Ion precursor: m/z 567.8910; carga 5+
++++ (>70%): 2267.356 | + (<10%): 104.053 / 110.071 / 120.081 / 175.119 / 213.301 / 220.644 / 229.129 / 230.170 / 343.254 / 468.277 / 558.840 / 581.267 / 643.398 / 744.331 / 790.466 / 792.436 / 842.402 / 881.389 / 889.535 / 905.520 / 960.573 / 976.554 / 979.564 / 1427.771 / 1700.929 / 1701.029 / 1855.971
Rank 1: [TMT6plex]-THMQDLK[TMT6plex]DVTNNVHYENYR 90%
Chemical formula: C117[13C]8H193N33[15N]2O38S
Theoretical neutral mass: 2834.4176 Da
Taxon: Homo sapiens
Fragment annotation:
mz,ion
175.119,y1
581.267,y4
744.331,y5
881.389,y6
468.277,b2
842.402,b5
1427.771,b8
1855.971,b12
104.053,imm(M)
110.071,imm(H)
230.170,tag ion

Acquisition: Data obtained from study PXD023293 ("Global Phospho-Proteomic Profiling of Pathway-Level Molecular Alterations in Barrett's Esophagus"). The sample derives from Homo sapiens. The sample: material: esophageal biopsy; multiplexed: Barrett's esophagus, paired adjacent normal and non-Barrett's control biopsies. The digestion used trypsin. Recorded on Q Exactive HF-X. Note that fragments of known charge are reported as if singly charged.